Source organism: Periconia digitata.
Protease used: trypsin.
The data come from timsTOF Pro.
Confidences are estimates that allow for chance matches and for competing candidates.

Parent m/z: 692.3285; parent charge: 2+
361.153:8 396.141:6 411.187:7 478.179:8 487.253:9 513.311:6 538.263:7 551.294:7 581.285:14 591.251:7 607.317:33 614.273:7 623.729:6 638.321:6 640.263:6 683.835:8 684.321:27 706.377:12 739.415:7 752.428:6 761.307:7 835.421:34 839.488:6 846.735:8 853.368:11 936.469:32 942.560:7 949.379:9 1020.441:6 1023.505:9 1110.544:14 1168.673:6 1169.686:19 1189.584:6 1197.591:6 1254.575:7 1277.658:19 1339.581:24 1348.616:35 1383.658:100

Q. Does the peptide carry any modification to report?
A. Negative.

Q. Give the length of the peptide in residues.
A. 12 residues long.

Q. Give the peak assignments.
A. 607.317 is y5; 706.377 is y6 +V; 835.421 is y7 +E; 936.469 is y8 +T; 1023.505 is y9 +S; 1110.544 is y10 +S; 1197.591 is y11 +S; 361.153 is b3 +WSS; 949.379 is b9

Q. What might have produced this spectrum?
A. WSSSTEVGDFIR
How sure: confident

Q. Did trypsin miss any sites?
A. None were missed.